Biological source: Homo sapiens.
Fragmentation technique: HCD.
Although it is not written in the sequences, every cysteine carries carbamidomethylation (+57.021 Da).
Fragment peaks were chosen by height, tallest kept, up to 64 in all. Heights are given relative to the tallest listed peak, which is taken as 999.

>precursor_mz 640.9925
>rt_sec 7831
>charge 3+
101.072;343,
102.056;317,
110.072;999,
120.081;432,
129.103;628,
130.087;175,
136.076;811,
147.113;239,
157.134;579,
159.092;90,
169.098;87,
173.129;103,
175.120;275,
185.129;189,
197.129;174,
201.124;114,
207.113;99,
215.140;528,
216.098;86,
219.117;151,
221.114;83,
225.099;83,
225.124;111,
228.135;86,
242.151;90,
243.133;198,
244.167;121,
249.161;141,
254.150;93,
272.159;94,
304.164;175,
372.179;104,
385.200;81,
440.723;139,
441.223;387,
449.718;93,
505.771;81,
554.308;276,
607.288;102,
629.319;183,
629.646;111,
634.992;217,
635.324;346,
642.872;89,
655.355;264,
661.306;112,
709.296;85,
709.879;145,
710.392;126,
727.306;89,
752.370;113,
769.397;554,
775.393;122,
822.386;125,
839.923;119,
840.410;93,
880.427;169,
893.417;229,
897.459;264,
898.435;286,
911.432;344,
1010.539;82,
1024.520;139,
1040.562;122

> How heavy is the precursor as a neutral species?
1919.956 Da, found by subtracting 1.00728 from the m/z and multiplying the difference by 3.

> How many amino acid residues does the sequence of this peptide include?
16 residues long.

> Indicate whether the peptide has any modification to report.
Modifications to report: none.

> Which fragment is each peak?
175.120 -> y1+ | 304.164 -> y2+ | 441.223 -> y3+ | 221.114 -> y3++ | 554.308 -> y4+ | 655.355 -> y5+ | 769.397 -> y6+ | 385.200 -> y6++ | 897.459 -> y7+ | 1010.539 -> y8+ | 505.771 -> y8++ | 709.879 -> y12++ | 775.393 -> y13++ | 839.923 -> y14++ | 243.133 -> b2+ | 372.179 -> b3+ | 727.306 -> b6+ | 911.432 -> b8+ | 1024.520 -> b9+ | 752.370 -> y6-NH3+ | 880.427 -> y7-NH3+ | 440.723 -> y7-NH3++ | 225.124 -> b2-H2O+ | 709.296 -> b6-H2O+ | 822.386 -> b7-H2O+ | 893.417 -> b8-H2O+ | 102.056 -> a1+ | 215.140 -> a2+ | 634.992 -> parent-H2O+++ | 635.324 -> parent-NH3+++ | 157.134 -> internal-LA-CO | 173.129 -> internal-SL-CO | 185.129 -> internal-LA | 201.124 -> internal-SL | 216.098 -> internal-NT | 225.099 -> internal-HS | 242.151 -> internal-LQ | 254.150 -> internal-SLA-H2O | 272.159 -> internal-SLA | 101.072 -> Q immonium | 110.072 -> H immonium

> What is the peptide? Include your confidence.
- ELEMHSLALQNTLHER (confidence 99%)